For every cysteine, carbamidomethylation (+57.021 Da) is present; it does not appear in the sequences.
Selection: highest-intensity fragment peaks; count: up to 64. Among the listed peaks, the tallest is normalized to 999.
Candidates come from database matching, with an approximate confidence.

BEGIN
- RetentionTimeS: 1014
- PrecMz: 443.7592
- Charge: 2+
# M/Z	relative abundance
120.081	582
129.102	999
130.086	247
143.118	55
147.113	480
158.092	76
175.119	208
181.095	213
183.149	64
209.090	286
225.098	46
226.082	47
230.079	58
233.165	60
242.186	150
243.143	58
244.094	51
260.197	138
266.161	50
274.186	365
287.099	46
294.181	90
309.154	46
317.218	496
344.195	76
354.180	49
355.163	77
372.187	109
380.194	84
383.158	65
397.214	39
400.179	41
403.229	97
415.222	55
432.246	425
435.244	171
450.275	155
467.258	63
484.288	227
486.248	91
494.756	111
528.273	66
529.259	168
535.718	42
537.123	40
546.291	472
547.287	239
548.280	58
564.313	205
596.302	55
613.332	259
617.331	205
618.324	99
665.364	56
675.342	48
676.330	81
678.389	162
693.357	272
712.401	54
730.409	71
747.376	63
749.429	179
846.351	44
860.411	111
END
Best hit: RIVDEVR
Est. probability: 0.95
Molecular formula: C37H67N13O12 | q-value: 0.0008 | Organism: Escherichia coli | Stretches of unproven order: V3-D4
Ions assigned: 158.092 = y1-NH3; 175.119 = y1; 274.186 = y2; 403.229 = y3; 435.244 = precursor-NH3²⁺; 467.258 = b4-NH3; 484.288 = b4; 596.302 = b5-NH3; 613.332 = b5; 617.331 = y5; 712.401 = b6; 730.409 = y6

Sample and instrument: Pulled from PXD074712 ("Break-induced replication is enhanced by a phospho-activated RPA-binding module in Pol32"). Species in the dataset: Escherichia coli and Saccharomyces cerevisiae. The sample: material: recombinant Trx-Pol32 RBM (aa 248-264) fusion protein expressed in E. coli; treatment: in vitro kinase reaction with TAP-tagged Cdc7. The peptides come from proteins digested with trypsin. Precursors were fragmented using HCD; instrument: Orbitrap Exploris 480.